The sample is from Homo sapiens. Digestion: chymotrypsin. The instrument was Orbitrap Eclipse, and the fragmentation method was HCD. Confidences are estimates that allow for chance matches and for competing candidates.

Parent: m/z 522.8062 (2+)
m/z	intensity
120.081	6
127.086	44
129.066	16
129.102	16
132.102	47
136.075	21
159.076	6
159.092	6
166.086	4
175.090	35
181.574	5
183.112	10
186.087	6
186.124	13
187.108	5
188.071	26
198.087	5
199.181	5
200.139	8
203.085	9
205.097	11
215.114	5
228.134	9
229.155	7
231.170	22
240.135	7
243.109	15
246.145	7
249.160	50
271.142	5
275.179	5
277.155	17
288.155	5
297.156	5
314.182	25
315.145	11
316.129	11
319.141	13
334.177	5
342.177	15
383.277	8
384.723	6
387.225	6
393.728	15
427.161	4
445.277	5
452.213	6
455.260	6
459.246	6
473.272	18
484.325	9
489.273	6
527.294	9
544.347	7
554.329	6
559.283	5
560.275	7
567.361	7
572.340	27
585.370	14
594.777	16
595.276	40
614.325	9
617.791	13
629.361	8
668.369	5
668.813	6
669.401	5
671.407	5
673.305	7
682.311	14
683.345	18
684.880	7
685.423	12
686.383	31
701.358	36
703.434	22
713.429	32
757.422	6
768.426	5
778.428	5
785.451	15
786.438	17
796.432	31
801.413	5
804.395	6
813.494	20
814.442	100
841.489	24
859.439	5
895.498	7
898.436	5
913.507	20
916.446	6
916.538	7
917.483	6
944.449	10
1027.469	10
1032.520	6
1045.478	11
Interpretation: GAGGVGKSSLVL
Est. probability: 0.99
Calculated mass: 1043.5975 Da
Cleavages seen: 9 of 11
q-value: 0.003
Neutral mass: 1043.598 Da
Order not fixed by the main ion series: G1-A2, G6-K7
Matched peaks:
814.442	b10
132.102	y1
701.358	b9
796.432	b10-H2O
314.182	a5
703.434	y7
231.170	y2
913.507	b11
683.345	b9-H2O
129.066	b2
342.177	b5
243.109	b4
685.423	y7-H2O
614.325	b8
527.294	b7
895.498	b11-H2O
916.538	y10
387.225	int(SSLV)
186.087	b3
288.155	int(SSL)
271.142	int(GGVG)
215.114	a4